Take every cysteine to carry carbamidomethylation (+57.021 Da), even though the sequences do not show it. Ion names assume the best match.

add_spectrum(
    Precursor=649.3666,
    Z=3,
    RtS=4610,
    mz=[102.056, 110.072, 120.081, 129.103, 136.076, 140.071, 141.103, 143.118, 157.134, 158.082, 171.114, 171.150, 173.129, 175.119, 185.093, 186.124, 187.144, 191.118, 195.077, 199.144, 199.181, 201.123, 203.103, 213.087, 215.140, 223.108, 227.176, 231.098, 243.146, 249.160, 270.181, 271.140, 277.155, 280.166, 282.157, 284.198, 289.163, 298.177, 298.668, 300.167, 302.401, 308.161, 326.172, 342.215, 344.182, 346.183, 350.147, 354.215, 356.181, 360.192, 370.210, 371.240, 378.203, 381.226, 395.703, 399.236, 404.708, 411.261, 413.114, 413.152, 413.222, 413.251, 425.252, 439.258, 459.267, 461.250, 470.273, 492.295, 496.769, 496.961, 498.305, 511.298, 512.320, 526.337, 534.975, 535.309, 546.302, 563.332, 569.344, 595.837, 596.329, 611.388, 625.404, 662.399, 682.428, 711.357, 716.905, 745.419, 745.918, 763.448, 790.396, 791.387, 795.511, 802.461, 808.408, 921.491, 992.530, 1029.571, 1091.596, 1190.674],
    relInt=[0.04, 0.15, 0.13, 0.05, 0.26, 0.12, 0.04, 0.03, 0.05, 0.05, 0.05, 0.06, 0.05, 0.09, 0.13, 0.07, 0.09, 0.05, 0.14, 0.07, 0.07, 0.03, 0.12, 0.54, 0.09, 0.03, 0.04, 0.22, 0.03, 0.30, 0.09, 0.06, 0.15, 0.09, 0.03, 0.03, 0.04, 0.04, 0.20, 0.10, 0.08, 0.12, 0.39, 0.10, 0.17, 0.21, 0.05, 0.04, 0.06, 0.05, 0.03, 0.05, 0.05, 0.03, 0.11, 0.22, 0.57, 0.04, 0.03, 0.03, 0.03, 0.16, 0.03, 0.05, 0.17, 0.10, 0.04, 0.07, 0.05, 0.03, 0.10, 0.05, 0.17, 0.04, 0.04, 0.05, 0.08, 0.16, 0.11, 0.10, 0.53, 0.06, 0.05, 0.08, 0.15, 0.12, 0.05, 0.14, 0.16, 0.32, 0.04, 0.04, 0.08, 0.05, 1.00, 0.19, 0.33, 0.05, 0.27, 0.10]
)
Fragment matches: 175.119 y1, 289.163 y2, 346.183 y3, 459.267 y4, 596.329 y5, 298.668 y5(2+), 711.357 y6, 356.181 y6(2+), 808.408 y7, 404.708 y7(2+), 921.491 y8, 461.250 y8(2+), 992.530 y9, 496.769 y9(2+), 1091.596 y10, 546.302 y10(2+), 1190.674 y11, 595.837 y11(2+), 716.905 y12(2+), 745.419 y13(2+), 534.975 y14(3+), 231.098 b2, 344.182 b3, 790.396 y7-H2O, 791.387 y7-NH3, 395.703 y7-H2O(2+), 213.087 b2-H2O, 326.172 b3-H2O, 439.258 b4-H2O, 102.056 a1, 203.103 a2, 143.118 int(LG-CO), 171.114 int(LG), 171.150 int(VV-CO), 187.144 int(TL-CO), 199.144 int(VV), 199.181 int(LL-CO), 215.140 int(TL), 227.176 int(LL), 270.181 int(VVA), 284.198 int(LLG), 300.167 int(GK(gg)), 342.215 int(K(gg)V), 350.147 int(PDH), 399.236 int(GK(gg)V), 413.251 int(LGK(gg)), 498.305 int(GK(gg)VV), 512.320 int(LGK(gg)V), 526.337 int(LLGK(gg)), 110.072 imm H, 535.309 y14(3+) iso1, 745.918 y13(2+) iso1
ID: ETLLGK(gg)VVALPDHLGNR
Certainty: secure
Not ruled out: none found
Mods: a diglycine remnant of ubiquitin on K6 | Molecular formula: C85H144N26O26 | Monoisotopic mass: 1945.0745 Da | Share of listed intensity explained: 68% | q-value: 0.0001 | Protein: Telomere length regulation protein TEL2 homolog (TELO2, Q9Y4R8) | Order not shown by the fragments: E1-T2

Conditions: Sample: Homo sapiens. Sample details: strain: U2OS; material: cells; treatment: MG132 (proteasome inhibitor); dose: 10 µM; time: 4 h; medium: DMEM with 10% fetal bovine serum; extract: diGly (K-ε-GG) antibody enrichment; fraction: pool P1. Proteins were cut into peptides with trypsin. The mass spectrometer used was Q Exactive, with HCD as the fragmentation method.